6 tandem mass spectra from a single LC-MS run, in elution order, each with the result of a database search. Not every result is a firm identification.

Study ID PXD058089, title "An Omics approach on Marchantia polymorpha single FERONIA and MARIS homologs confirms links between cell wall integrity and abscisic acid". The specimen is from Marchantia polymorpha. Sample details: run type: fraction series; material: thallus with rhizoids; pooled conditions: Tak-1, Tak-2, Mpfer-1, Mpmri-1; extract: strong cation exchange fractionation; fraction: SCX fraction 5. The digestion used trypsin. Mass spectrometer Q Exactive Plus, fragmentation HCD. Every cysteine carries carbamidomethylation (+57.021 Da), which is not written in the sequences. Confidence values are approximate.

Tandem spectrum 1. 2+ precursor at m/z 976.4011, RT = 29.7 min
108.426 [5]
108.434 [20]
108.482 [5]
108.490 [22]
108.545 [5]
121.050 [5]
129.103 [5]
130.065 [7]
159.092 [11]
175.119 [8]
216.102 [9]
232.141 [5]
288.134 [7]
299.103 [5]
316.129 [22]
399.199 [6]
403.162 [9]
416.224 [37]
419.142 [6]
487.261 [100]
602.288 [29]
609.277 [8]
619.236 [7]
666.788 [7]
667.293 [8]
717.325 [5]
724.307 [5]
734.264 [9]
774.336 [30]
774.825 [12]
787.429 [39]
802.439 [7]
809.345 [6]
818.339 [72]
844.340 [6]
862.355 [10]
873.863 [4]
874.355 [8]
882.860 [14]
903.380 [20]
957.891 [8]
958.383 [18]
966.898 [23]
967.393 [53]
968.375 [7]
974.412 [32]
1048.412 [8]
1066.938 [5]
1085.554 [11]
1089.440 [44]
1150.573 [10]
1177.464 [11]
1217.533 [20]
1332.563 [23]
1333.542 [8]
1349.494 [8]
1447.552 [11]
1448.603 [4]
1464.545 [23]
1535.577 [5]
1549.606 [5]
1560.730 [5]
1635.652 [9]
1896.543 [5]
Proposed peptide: WESTDDKDAEGDDAPSGR as its M+1 isotope
Confidence in the match: near certain
Matched peaks: y1+ at 175.12, y2+ at 232.14, y4+ at 416.22, y5+ at 487.26, y6+ at 602.29, y7+ at 717.33, y8+ at 774.34, y9+ at 903.38, y10+ at 974.41, y11+ at 1089.44, y12+ at 1217.53, y12++ at 609.28, y13+ at 1332.56, y13++ at 666.79, y14++ at 724.31, y15++ at 774.83, y16+ at 1635.65, y16++ at 818.34, y17++ at 882.86, b2+ at 316.13, b3+ at 403.16, b5+ at 619.24, b6+ at 734.26, b7+ at 862.36, b9+ at 1048.41, b10+ at 1177.46, b13+ at 1464.55, b14+ at 1535.58, y4-NH3+ at 399.20, y16-H2O++ at 809.35, y17-H2O++ at 873.86, y17-NH3++ at 874.36, b7-H2O+ at 844.34, a2+ at 288.13, precursor-H2O++ at 966.90, precursor-NH3++ at 967.39, internal STDD at 419.14, imm. W at 159.09, y13++ iso1 at 667.29

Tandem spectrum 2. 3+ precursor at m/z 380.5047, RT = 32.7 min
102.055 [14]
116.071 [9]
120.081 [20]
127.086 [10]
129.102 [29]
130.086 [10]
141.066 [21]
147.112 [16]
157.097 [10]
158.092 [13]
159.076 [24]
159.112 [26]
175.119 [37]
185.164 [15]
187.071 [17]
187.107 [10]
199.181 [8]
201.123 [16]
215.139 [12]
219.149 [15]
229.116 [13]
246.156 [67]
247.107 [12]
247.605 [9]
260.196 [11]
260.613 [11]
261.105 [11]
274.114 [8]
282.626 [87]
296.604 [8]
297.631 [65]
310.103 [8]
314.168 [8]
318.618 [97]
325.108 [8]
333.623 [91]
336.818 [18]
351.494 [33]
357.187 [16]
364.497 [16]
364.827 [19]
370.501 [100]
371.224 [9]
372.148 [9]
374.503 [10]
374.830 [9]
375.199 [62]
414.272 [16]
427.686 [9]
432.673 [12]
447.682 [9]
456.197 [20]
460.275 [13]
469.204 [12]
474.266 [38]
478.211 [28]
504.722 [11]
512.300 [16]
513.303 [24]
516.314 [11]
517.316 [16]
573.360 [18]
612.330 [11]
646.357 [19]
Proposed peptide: SPTVQDVEAR with a calcium ion in place of two protons (+37.947 Da); the site is not settled
Confidence in the match: very likely
Matched peaks: y1+ at 175.12, y2+ at 246.16, y3+ at 375.20, y4+ at 474.27, y7++ at 427.69, y8++ at 478.21, y9+++ at 351.49, y1-NH3+ at 158.09, y3-H2O+ at 357.19, y8-H2O++ at 469.20, a2+ at 157.10, precursor-H2O+++ at 374.50, precursor-NH3+++ at 374.83, imm. E at 102.06

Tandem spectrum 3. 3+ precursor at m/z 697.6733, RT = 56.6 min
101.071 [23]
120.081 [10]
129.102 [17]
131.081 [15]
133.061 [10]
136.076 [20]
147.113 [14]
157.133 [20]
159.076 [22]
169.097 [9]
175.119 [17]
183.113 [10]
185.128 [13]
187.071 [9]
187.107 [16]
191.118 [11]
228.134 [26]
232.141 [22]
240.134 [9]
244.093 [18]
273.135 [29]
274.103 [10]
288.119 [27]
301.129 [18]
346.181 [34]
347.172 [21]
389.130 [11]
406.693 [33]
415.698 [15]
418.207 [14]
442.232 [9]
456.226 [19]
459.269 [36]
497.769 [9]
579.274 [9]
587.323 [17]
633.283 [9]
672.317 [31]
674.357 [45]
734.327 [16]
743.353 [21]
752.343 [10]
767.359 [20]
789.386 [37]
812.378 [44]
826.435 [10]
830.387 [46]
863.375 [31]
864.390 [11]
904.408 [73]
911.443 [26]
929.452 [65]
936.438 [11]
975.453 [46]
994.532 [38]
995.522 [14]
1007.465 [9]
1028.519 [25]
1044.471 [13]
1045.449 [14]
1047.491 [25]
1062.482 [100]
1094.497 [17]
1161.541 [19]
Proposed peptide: KEEEGVASVVSADDSQLNGR as its M+1 isotope
Confidence in the match: near certain
Matched peaks: y1+ at 175.12, y2+ at 232.14, y3+ at 346.18, y4+ at 459.27, y5+ at 587.32, y6+ at 674.36, y7+ at 789.39, y8+ at 904.41, y9+ at 975.45, y10+ at 1062.48, y11+ at 1161.54, b6+ at 672.32, b7+ at 743.35, b8+ at 830.39, b8++ at 415.70, b9+ at 929.45, b10+ at 1028.52, b15++ at 752.34, y10-H2O+ at 1044.47, y10-NH3+ at 1045.45, b2-H2O+ at 240.13, b8-H2O+ at 812.38, b8-H2O++ at 406.69, b9-H2O+ at 911.44, b9-H2O++ at 456.23, b17-NH3++ at 864.39, internal AS-CO at 131.08, internal AS at 159.08, internal SV-H2O at 169.10, internal EG at 187.07, internal SV at 187.11, internal LN at 228.13, internal SAD at 274.10, internal SADD at 389.13, imm. Q at 101.07

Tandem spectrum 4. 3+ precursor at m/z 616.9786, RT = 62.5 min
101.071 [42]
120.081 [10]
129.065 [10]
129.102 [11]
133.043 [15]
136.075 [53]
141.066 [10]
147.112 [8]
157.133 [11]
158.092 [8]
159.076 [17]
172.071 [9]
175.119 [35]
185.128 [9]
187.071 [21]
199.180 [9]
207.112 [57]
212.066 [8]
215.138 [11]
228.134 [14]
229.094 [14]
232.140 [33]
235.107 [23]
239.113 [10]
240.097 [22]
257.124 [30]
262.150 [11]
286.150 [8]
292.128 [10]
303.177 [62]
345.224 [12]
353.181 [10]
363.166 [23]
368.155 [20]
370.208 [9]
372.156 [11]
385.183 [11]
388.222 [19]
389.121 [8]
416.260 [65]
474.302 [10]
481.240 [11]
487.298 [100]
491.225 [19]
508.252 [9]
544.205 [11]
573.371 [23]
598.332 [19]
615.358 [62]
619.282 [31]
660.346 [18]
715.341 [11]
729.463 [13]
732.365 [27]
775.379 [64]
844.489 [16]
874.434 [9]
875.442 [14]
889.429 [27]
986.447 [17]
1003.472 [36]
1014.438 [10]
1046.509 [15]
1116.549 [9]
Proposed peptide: AYQQQIINNCQALAGR as its M+1 isotope
Confidence in the match: near certain
Matched peaks: y1+ at 175.12, y2+ at 232.14, y3+ at 303.18, y4+ at 416.26, y5+ at 487.30, y6+ at 615.36, y7+ at 775.38, y8+ at 889.43, y9+ at 1003.47, y10+ at 1116.55, b2+ at 235.11, b3+ at 363.17, b4+ at 491.23, b5+ at 619.28, b6+ at 732.37, y1-NH3+ at 158.09, y3-NH3+ at 286.15, y6-NH3+ at 598.33, y9-NH3+ at 986.45, b6-NH3+ at 715.34, a2+ at 207.11, internal AG at 129.07, internal AL-CO at 157.13, internal AL at 185.13, internal IN at 228.13, internal NN at 229.09, internal QQ at 257.12, internal YQ at 292.13, internal QQI at 370.21, internal QQQ at 385.18, internal NNC at 389.12, imm. Q at 101.07, imm. C(cam) at 133.04, imm. Y at 136.08

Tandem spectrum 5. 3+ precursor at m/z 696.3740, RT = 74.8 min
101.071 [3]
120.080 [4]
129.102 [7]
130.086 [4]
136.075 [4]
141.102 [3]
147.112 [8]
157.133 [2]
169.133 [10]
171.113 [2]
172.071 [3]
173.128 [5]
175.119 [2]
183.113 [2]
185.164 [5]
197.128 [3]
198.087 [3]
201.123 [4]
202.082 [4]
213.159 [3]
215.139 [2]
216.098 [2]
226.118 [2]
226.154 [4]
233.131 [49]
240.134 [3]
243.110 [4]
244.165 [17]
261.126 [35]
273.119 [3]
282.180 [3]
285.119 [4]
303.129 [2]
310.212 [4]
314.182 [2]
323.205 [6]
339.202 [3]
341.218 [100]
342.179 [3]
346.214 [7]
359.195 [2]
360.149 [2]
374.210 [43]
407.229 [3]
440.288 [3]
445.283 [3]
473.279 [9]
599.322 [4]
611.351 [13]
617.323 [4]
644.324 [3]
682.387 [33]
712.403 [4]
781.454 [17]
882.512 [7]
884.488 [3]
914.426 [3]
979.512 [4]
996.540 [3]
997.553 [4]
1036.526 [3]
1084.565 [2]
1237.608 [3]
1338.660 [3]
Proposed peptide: M(+15.99)IIVGSITGNSNTVAGNVPPK as its M+2 isotope
Confidence in the match: very likely
Lower-ranked matches: M(+15.99)IIVGSITGN(+0.98)SNTVAGNVPPK as its M+1 isotope - long shot; M(+15.99)IIVGSITGNSN(+0.98)TVAGNVPPK as its M+1 isotope - long shot
Either deamidation, or the instrument picked a heavier isotope.
Matched peaks under the best match: y1+ at 147.11, y2+ at 244.17, y3+ at 341.22, y3++ at 171.11, y4+ at 440.29, y6+ at 611.35, y7+ at 682.39, y8+ at 781.45, y10+ at 996.54, b2+ at 261.13, b3+ at 374.21, b4+ at 473.28, y1-H2O+ at 129.10, y1-NH3+ at 130.09, y2-H2O+ at 226.15, y3-H2O+ at 323.21, y10-NH3+ at 979.51, y13-NH3+ at 1237.61, y14-NH3+ at 1338.66, b2-CH4SO+ at 197.13, b3-CH4SO+ at 310.21, b7-H2O+ at 712.40, a2+ at 233.13, a3+ at 346.21, a4+ at 445.28, internal GN at 172.07, internal SI-CO at 173.13, internal SI-H2O at 183.11, internal IV-CO at 185.16, internal NT-H2O at 198.09, internal SI at 201.12, internal NS at 202.08, internal IV at 213.16, internal IT at 215.14, internal NT at 216.10, internal AGN at 243.11, internal TGN at 273.12, internal SNT-H2O at 285.12, internal SNT at 303.13, internal VAGN at 342.18, internal GSIT at 359.20, internal TGNS at 360.15

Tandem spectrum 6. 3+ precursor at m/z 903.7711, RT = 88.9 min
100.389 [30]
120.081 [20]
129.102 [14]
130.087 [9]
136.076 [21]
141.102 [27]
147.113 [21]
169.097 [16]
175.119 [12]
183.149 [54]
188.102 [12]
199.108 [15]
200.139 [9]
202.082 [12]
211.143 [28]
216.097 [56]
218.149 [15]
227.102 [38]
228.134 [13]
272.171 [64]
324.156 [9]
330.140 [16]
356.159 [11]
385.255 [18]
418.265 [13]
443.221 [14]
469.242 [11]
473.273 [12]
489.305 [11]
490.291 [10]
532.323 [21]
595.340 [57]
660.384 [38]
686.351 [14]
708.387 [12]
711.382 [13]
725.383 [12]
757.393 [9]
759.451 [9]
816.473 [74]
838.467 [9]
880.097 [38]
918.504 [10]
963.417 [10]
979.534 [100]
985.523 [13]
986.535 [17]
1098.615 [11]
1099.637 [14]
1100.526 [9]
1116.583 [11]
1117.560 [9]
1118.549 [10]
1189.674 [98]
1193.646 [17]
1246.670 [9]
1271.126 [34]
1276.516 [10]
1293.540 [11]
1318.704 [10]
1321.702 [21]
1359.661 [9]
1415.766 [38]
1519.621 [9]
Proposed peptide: NTNIN(+0.98)GSNFENSPEPIYGVQFLPR as its M+1 isotope
Confidence in the match: likely
Lower-ranked matches: NTNINGSN(+0.98)FENSPEPIYGVQFLPR as its M+1 isotope - long shot
Matched peaks under the best match: y1+ at 175.12, y2+ at 272.17, y3+ at 385.26, y4+ at 532.32, y5+ at 660.38, y6+ at 759.45, y7+ at 816.47, y8+ at 979.53, y10+ at 1189.67, y10++ at 595.34, y11+ at 1318.70, y12+ at 1415.77, y12++ at 708.39, b2+ at 216.10, b3+ at 330.14, b4+ at 443.22, b9+ at 963.42, b12+ at 1293.54, b14+ at 1519.62, b12-NH3+ at 1276.52, a2+ at 188.10, internal PI-CO at 183.15, internal PE-CO at 199.11, internal NI-CO at 200.14, internal SN at 202.08, internal PI at 211.14, internal PE at 227.10, internal NI at 228.13, internal PEP at 324.16, imm. F at 120.08, imm. Y at 136.08